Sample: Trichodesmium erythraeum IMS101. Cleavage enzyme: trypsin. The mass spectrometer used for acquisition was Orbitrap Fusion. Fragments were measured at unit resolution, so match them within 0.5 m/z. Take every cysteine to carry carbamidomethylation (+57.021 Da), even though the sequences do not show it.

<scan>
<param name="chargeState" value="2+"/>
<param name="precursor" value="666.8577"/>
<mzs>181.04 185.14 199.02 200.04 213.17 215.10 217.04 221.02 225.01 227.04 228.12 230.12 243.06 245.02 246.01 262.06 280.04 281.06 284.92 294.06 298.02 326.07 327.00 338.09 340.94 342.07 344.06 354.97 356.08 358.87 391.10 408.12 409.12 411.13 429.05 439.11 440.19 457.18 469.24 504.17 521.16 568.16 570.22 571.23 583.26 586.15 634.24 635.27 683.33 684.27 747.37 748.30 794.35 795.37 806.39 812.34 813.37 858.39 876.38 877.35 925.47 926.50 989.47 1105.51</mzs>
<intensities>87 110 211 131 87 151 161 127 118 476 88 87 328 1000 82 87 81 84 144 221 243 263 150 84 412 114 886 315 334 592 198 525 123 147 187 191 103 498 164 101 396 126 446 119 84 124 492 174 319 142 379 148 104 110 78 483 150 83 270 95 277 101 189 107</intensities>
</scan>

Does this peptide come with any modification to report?
Yes, the peptide bears oxidation on M10.

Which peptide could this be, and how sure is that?
EDVLEILLNM(ox)K (prob. 99%)

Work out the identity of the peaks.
{"a2": 217.04, "b2-H2O": 227.04, "b2": 245.02, "y2": 294.06, "b3-H2O": 326.07, "b3": 344.06, "y3-NH3": 391.10, "y3": 408.12, "y3 M+1": 409.12, "b4-H2O": 439.11, "b4": 457.18, "y4-NH3": 504.17, "y4": 521.16, "b5-H2O": 568.16, "b5": 586.15, "y5": 634.24, "y5 M+1": 635.27, "y6": 747.37, "y6 M+1": 748.30, "b7-H2O": 794.35, "b7": 812.34, "b7 M+1": 813.37, "y7-H2O": 858.39, "y7": 876.38, "y7 M+1": 877.35, "b8": 925.47, "b8 M+1": 926.50, "y8": 989.47}

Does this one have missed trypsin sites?
Zero missed sites.